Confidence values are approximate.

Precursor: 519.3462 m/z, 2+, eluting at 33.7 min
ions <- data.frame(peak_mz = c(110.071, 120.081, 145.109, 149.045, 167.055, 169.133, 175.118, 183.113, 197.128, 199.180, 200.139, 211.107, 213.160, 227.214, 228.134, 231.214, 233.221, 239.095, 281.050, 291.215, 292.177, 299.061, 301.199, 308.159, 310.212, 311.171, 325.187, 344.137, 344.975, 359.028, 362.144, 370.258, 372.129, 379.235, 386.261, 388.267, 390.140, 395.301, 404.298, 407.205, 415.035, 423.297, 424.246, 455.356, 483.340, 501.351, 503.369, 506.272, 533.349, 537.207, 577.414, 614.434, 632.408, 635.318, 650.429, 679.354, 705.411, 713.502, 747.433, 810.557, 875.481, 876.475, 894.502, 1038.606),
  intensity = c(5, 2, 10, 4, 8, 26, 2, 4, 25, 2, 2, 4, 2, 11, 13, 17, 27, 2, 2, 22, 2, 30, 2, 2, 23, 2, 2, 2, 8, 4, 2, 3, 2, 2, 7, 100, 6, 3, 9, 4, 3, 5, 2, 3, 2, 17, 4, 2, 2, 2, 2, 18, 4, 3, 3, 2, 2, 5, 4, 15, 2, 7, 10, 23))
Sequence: INPVLLPK[iTRAQ4plex] (99%)
Chemical formula: C47[13C]3H88N11[15N]O11
Calculated monoisotopic mass: 1036.6767 Da
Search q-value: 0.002
Interpreted peaks:
tag ion: 145.11
a(2)+: 200.14
b(2)-NH3+: 211.11
b(2)+: 228.13
y(1)+: 291.22
b(3)-NH3+: 308.16
internal-PVL: 310.21
internal-NPV: 311.17
b(3)+: 325.19
y(2)-H2O+: 370.26
y(2)+: 388.27
internal-PVLL: 423.30
y(3)-H2O+: 483.34
y(3)+: 501.35
y(4)+: 614.43
b(6)-H2O+: 632.41
b(6)+: 650.43
y(5)+: 713.50
y(6)+: 810.56

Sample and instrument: Species in the dataset: Triticum aestivum and Triticum turgidum subsp. durum. Amylase/trypsin inhibitors (ATIs) were silenced in common wheat (Bobwhite, by RNAi) and durum wheat (Svevo, by CRISPR-Cas9 editing), and controls and silenced lines were compared by several LC-MS/MS quantitation approaches. In this iTRAQ dataset each durum or common wheat repetition combined the control cultivar (two channels) and one silenced line (two channels) in a 4-plex, fractionated into 12 high-pH fractions. Experimental condition: material: wholemeal flour (grain); extract: total extractable protein (50% 1-propanol, Tris-HCl, DTT), tryptic peptides; itraq mix: control cultivar (114, 116) and ATI-silenced line (115, 117). For digestion, trypsin was used. Instrument: Q Exactive HF.